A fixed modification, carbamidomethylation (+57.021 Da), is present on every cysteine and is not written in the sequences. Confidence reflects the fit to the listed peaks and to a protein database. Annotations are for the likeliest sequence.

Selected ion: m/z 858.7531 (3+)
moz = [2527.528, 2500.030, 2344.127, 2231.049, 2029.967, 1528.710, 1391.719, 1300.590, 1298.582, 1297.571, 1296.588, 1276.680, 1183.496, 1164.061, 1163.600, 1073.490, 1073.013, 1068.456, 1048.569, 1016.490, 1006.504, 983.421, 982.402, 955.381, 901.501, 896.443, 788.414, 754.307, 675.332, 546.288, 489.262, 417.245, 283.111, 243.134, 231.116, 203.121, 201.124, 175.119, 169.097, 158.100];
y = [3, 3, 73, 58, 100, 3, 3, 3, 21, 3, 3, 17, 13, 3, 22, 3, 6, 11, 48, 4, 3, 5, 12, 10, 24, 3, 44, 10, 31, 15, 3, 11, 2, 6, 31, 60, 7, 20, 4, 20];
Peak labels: 169.097 = int. PA, 175.119 = y1, 201.124 = int. IS, 203.121 = a2, 231.116 = b2, 243.134 = int. IE, 417.245 = y3, 546.288 = y4, 675.332 = y5, 788.414 = y6, 901.501 = y7, 1048.569 = y8, 1163.600 = y9, 1164.061 = y20-NH3 2+, 1276.680 = y10, 1298.582 = b12, 2029.967 = y17, 2231.049 = y19, 2344.127 = y20
Rank 1: MVISNPAATFEDIDFLIEEIER, carrying a sodium ion in place of a proton (+21.982 Da) at an undetermined site (probable)
Precursor neutral mass: 2573.237 Da

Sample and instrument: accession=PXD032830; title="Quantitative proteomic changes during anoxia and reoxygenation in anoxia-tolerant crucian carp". Sample details: organism: Carassius carassius. Proteins were cut into peptides with trypsin. MS instrument: Q Exactive.